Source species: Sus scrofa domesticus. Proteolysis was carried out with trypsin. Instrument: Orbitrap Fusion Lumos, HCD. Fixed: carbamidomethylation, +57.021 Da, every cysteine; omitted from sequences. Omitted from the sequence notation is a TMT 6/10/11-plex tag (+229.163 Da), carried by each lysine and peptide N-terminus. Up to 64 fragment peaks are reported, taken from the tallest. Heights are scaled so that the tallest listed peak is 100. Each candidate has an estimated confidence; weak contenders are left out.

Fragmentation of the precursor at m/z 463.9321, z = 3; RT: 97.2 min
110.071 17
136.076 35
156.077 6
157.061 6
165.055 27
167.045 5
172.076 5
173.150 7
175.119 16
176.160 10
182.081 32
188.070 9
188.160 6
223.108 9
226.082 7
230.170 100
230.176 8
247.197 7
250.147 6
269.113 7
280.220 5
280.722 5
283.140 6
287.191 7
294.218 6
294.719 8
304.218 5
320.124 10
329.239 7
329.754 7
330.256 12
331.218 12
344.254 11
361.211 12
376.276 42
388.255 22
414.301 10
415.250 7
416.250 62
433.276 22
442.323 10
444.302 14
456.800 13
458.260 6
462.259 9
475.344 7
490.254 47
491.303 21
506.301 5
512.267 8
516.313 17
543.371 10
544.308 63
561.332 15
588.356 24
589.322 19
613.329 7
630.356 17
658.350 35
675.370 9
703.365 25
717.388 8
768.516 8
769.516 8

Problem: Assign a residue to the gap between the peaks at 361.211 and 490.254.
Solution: A residue mass of 129.043, that of glutamate (E), matches the observed gap of 129.043.

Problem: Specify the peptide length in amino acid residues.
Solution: Its length is 8 residues.

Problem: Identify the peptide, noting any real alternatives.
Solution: MEVNVPDK
How sure: 99%
Next best: nothing close

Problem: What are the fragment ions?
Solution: {"230.170": "intact tag", "490.254": "b2", "376.276": "y1", "703.365": "b4", "588.356": "y3", "491.303": "y2", "589.322": "b3", "561.332": "a3", "361.211": "b1", "462.259": "a2", "675.370": "a4", "458.260": "precursor-NH3+++"}